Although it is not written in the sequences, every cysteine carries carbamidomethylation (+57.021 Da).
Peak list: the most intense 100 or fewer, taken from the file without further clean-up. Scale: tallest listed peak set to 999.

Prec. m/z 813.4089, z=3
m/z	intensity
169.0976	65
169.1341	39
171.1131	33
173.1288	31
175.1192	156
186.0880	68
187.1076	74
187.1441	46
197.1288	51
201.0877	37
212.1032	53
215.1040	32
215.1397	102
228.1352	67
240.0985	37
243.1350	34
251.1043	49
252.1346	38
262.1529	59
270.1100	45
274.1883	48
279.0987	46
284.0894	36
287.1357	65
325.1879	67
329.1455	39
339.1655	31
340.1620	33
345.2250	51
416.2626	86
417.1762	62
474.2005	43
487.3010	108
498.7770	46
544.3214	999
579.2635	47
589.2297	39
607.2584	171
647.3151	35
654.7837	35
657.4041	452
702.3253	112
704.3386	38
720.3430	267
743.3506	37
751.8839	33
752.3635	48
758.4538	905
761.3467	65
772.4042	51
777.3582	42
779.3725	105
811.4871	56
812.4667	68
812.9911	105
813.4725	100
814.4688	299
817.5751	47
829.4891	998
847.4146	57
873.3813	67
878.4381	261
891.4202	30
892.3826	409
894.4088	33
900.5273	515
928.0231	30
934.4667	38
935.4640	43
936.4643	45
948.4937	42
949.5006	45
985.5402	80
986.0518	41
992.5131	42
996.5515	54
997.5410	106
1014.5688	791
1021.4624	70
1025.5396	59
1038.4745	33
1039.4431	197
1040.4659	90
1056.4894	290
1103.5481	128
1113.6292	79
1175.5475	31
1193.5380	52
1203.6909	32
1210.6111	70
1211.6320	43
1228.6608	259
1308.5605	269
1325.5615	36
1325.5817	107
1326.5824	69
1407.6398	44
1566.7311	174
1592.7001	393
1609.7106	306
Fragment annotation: none made
Peptide matches: unknown
Measured neutral mass: 2437.205 Da

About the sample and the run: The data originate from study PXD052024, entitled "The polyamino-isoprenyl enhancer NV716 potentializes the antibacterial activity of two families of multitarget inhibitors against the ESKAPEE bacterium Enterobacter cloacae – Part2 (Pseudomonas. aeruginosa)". The sample was taken from Pseudomonas aeruginosa BWHPSA046. Sample details: strain: PAO1; material: total cell lysate; extract: streptavidin enrichment of desthiobiotin-clicked proteins. Enzyme used for proteolysis: trypsin. The peptides were measured on Q Exactive Plus. Processing: isotope clusters collapsed and converted to charge 1; other peaks left as measured.